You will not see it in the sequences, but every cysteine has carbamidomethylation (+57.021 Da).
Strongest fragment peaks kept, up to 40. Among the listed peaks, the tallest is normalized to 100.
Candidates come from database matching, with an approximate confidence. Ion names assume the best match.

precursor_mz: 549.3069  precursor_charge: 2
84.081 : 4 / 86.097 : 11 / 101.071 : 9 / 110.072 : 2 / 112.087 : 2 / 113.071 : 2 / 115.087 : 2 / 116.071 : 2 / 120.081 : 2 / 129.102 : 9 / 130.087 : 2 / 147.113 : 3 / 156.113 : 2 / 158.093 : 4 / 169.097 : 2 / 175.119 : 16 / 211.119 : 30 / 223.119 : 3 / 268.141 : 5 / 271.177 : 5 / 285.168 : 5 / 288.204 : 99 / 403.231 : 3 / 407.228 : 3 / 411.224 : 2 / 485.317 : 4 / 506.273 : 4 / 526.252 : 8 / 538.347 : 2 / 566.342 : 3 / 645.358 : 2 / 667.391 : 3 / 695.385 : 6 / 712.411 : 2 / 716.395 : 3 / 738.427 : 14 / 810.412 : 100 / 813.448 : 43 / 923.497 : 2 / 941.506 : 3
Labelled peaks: nothing assigned
Potential peptides: no reliable match

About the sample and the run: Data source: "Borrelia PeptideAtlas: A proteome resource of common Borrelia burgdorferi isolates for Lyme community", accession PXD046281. The sample under study is from Borreliella burgdorferi. Sample conditions: run type: fraction series; strain: B31-5A4; extract: total proteome, high pH reversed-phase fractionation; fraction: fraction 11.